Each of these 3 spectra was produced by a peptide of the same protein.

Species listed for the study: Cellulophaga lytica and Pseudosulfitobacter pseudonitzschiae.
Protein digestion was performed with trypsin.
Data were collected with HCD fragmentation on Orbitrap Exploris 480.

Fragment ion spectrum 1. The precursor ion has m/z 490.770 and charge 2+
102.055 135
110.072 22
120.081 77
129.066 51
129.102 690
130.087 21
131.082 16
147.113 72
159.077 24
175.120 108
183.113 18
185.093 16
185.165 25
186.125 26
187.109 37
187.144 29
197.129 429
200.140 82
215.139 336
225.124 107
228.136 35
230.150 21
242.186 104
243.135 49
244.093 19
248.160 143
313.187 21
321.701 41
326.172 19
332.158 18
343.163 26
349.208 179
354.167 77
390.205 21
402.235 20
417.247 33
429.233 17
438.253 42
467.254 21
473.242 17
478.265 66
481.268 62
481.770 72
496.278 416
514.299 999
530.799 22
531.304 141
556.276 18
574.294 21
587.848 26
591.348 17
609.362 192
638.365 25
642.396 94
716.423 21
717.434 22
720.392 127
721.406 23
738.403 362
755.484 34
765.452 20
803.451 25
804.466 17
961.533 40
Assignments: y(1) (147.113); y(2) (248.160); y(3) (349.208); y(4) (496.278); y(5) (609.362); y(6) (738.403); b(2) (243.135); y(1)-H2O (129.102); y(1)-NH3 (130.087); y(2)-H2O (230.150); y(4)-H2O (478.265); y(5)-H2O (591.348); y(6)-H2O (720.392); b(2)-H2O (225.124); b(3)-H2O (354.167); b(4)-H2O (467.254); a(1) (102.055); a(2) (215.139); internal-EIF (390.205); immonium F (120.081)
Likeliest peptide: EIEIFTTK
Confidence: 0.99

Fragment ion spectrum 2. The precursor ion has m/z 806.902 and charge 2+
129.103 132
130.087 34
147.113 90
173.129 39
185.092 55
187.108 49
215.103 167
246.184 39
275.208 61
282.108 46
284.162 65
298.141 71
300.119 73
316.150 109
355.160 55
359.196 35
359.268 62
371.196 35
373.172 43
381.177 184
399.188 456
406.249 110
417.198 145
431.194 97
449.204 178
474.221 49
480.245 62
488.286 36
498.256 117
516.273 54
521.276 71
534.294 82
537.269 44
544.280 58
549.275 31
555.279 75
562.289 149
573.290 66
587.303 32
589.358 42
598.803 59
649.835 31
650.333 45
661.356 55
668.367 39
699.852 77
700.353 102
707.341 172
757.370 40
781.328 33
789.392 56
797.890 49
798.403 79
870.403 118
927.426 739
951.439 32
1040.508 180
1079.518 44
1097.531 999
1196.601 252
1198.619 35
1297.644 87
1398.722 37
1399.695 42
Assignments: y(1) (147.113); y(2) (275.208); y(3) (406.249); y(4) (521.276); y(6) (707.341); y(7) (870.403); y(8) (927.426); y(9) (1040.508); y(10) (1097.531); y(11) (1196.601); y(11)^2 (598.803); y(12) (1297.644); y(13)^2 (699.852); y(14)^2 (757.370); b(2) (215.103); b(3) (316.150); b(4) (417.198); b(6) (573.290); y(1)-H2O (129.103); y(1)-NH3 (130.087); y(10)-H2O (1079.518); b(3)-H2O (298.141); b(4)-H2O (399.188); b(5)-H2O (498.256); b(6)-H2O (555.279); b(7)-H2O (668.367); a(2) (187.108); prec-H2O^2 (797.890); y(13)^2 iso1 (700.353)
Likeliest peptide: VDTTVGIGYGEDMKK
Confidence: 0.99

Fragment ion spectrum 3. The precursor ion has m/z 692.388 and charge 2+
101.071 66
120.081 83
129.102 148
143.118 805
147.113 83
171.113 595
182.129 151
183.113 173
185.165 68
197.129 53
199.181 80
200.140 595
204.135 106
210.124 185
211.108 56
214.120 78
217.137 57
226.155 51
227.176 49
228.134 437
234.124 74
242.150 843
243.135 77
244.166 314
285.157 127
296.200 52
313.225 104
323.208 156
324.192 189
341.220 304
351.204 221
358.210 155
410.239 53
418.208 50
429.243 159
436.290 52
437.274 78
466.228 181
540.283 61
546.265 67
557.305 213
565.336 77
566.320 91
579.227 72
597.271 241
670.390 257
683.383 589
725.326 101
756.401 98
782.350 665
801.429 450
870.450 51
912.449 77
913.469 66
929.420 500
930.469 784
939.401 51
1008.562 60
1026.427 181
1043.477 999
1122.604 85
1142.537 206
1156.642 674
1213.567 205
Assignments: y(1) (147.113); y(2) (244.166); y(3) (358.210); y(4) (429.243); y(5) (557.305); y(6) (670.390); y(7) (801.429); y(8) (930.469); y(10) (1156.642); b(2) (228.134); b(3) (341.220); y(1)-H2O (129.102); y(2)-H2O (226.155); y(5)-NH3 (540.283); b(2)-H2O (210.124); b(2)-NH3 (211.108); b(3)-H2O (323.208); b(3)-NH3 (324.192); b(4)-H2O (436.290); b(4)-NH3 (437.274); b(5)-H2O (565.336); b(5)-NH3 (566.320); b(9)-H2O (1008.562); b(10)-H2O (1122.604); a(1) (101.071); a(2) (200.140); a(3) (313.225); prec-H2O^2 (683.383); internal-LL-CO (199.181); internal-LL (227.176); internal-LE (243.135)
Likeliest peptide: QVLLEMLQANPK
Confidence: 0.99
Further peaks fit a co-eluting peptide: GIAVNFGQMDFGK (2+), giving b(2) (171.113); y(2) (204.135); b(3) (242.150); y(3) (351.204); y(4) (466.228); y(5) (597.271); y(6) (725.326); y(7) (782.350); y(8) (929.420); y(10) (1142.537); y(11) (1213.567)

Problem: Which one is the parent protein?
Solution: MscS Mechanosensitive ion channel (Celly_0147, F0RG22, Cellulophaga lytica).

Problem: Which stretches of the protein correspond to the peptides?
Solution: EIEIFTTK (138-145), VDTTVGIGYGEDMKK (177-191), QVLLEMLQANPK (194-205).

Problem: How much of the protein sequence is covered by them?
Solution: Together they cover 35 out of 269 residues (13%).